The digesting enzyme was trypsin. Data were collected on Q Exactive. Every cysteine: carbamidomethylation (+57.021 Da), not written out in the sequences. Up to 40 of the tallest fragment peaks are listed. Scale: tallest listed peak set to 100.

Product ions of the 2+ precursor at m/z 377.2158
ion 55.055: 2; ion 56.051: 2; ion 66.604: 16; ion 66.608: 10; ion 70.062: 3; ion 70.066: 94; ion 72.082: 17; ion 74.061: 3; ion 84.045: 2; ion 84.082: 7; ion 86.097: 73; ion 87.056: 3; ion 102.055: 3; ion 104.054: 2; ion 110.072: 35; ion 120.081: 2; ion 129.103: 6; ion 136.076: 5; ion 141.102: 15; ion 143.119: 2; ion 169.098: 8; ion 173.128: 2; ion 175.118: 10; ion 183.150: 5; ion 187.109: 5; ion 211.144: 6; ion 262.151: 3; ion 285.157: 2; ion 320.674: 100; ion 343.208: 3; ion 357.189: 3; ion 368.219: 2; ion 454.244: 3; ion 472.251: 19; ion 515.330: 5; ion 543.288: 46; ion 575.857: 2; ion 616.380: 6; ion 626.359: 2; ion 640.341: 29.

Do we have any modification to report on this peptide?
Modifications to report: none.

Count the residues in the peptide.
Length: 7 residues.

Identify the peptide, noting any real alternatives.
* APLEPAR - very likely, 95%

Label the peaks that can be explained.
70.066 imm P
84.045 imm E-H2O
86.097 imm L/I
102.055 imm E
141.102 a2
169.098 b2
175.118 y1
183.150 int(PL-CO)
211.144 int(PL)
343.208 y3
454.244 y4-H2O
472.251 y4

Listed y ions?
y1, y3 and y4.

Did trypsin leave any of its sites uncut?
No, none.

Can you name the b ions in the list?
b2.